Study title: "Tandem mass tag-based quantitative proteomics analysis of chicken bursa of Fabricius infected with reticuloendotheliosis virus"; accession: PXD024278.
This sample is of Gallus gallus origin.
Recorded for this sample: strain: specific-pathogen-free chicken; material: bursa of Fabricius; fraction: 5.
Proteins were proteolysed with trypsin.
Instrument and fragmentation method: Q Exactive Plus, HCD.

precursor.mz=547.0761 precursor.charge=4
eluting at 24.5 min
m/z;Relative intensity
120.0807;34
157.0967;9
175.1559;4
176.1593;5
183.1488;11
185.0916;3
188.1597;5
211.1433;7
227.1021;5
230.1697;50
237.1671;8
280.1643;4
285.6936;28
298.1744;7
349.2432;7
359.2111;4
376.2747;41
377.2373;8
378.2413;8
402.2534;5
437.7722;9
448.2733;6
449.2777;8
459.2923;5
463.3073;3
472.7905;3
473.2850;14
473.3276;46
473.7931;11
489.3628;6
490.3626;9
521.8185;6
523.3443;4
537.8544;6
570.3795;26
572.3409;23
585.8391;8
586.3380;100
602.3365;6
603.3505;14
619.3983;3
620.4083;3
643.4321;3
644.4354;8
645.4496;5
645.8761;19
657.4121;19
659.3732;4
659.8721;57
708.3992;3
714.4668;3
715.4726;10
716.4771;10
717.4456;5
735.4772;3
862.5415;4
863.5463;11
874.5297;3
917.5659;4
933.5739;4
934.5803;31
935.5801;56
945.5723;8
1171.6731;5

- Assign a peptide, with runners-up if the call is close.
  #1 (+229.16)-SK(+229.16)EAAPEFPLSPPK(+229.16) (0.99)

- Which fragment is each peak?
  imm F	120.0807
internal SP-CO	157.0967
internal PL-CO	183.1488
internal SP	185.0916
internal PL	211.1433
internal PE	227.1021
intact tag	230.1697
y2^2	237.1671
internal PLS-H2O	280.1643
y3^2	285.6936
internal PLS	298.1744
y1	376.2747
y5-NH3^2	377.2373
b3^2	402.2534
b4^2	437.7722
y2	473.3276
b6^2	521.8185
y3	570.3795
b7^2	586.3380
y4	657.4121
b8^2	659.8721
b9^2	708.3992
b4	874.5297
b5	945.5723
b7	1171.6731

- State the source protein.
  Stathmin (STMN1, P31395), residues 28 to 41; the same sequence is also encoded elsewhere (other genes: 1).

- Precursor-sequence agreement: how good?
  Referenced to the computed m/z of 547.0763, the error is -0.5 ppm.